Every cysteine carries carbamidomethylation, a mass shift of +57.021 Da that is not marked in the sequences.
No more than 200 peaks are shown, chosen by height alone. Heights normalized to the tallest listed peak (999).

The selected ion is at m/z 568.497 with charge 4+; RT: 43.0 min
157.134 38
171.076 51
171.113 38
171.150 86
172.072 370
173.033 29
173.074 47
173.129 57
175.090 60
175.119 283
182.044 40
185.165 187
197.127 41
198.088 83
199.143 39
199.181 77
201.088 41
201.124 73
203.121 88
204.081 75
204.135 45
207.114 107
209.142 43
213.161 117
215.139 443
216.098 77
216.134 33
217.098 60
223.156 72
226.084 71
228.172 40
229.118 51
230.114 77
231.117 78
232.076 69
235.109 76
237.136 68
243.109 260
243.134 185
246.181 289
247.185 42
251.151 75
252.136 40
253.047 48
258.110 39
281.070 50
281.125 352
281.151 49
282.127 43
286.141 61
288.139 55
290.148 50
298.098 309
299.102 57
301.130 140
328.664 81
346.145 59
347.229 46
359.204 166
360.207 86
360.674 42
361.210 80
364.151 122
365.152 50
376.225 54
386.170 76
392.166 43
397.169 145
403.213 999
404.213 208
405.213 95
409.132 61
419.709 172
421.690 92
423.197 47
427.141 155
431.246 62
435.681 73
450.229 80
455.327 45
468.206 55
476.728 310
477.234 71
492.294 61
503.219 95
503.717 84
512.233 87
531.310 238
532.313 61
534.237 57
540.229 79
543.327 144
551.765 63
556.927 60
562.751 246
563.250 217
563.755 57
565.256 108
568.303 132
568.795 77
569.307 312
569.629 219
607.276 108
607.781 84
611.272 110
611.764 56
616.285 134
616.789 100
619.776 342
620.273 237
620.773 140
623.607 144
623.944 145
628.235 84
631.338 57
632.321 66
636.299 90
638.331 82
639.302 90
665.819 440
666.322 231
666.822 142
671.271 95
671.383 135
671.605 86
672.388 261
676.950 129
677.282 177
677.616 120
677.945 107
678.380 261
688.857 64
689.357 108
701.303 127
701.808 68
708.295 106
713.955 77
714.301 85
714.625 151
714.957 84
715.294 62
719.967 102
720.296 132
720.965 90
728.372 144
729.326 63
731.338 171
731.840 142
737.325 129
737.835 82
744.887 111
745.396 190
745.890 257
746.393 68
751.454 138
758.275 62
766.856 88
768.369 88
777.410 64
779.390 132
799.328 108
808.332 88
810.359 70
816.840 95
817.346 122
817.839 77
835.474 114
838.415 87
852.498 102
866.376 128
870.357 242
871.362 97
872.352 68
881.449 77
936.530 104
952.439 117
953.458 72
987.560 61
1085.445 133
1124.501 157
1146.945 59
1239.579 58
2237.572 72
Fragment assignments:
y1+ +R: 175.119
y3+ +PM: 403.213
y4+ +K: 531.310
y5+ +F: 678.380
y6+ +C: 838.415
y6++: 419.709
y7+ +N: 952.439
y7++: 476.728
y8++ +D: 534.237
y9+ +G: 1124.501
y9++: 562.751
y10++ +N: 619.776
y11++ +Y: 701.303
y13++ +CA: 816.840
y14++ +V: 866.376
y15+++ +H: 623.607
y16+++ +C: 676.950
y17+++ +E: 719.967
b2+ +LE: 243.134
b4+ +CH: 540.229
b5+ +V: 639.302
b6+ +C: 799.328
b7+ +A: 870.357
b7++: 435.681
y10-NH3++: 611.272
y13-NH3++: 808.332
a2+: 215.139
a4+: 512.233
internal CHV: 397.169
internal ECH-H2O: 409.132
internal ECH: 427.141
internal HVCA: 468.206
y3+ M+1: 404.213
y3+ M+2: 405.213
y7++ M+1: 477.234
y4+ M+1: 532.313
y9++ M+1: 563.250
y9++ M+2: 563.755
y10++ M+1: 620.273
y10++ M+2: 620.773
y15+++ M+1: 623.944
y16+++ M+1: 677.282
y16+++ M+2: 677.616
y16+++ M+3: 677.945
y11++ M+1: 701.808
y17+++ M+1: 720.296
y13++ M+1: 817.346
b7+ M+1: 871.362
Sequence: LECHVCAYNGDNCFKPMR, confident
Modifications: only the fixed ones; Formula: C94H143N29O29S4; Calculated mass: 2269.9489 Da; Share of listed intensity explained: 38%; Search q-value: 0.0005; Protein's organism: Mus musculus; Observed mass: 2269.959 Da; Peptide ends: one end was not made by the enzyme; Stretches of unproven order: P16-M17

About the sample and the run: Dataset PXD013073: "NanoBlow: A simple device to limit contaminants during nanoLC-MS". Material from Mus musculus was analysed. Recorded for this sample: material: brain tryptic digest; dose: 100 ng peptide injected. The peptides come from proteins digested with trypsin. Mass spectrometer Q Exactive, fragmentation HCD.